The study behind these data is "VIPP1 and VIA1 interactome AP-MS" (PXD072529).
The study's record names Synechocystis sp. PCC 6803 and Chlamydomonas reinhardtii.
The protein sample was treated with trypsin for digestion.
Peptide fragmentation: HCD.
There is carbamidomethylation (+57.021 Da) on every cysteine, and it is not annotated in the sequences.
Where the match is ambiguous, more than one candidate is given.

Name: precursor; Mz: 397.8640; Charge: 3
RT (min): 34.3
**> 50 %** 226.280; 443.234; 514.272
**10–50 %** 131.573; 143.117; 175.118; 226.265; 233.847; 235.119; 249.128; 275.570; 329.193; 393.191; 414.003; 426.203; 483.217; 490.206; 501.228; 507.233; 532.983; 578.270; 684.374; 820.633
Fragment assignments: 443.234 -> y4-CH4SO, 514.272 -> y5-CH4SO, 507.233 -> y4, 578.270 -> y5, 393.191 -> y3, 329.193 -> y3-CH4SO, 483.217 -> b6-H2O, 490.206 -> y4-NH3, 501.228 -> b6, 684.374 -> y7-CH4SO, 175.118 -> y1
Proposed sequence: AGSEVGLANAM(+15.99)R
Confidence in the match: 90%
Runners-up: -
Molecular formula: C47H82N16O18S
Precursor mass error: -1.0 ppm
Cleavages seen: 5 of 11
Taxon: Chlamydomonas reinhardtii
Order not shown by the fragments: A1-G6, A10-M11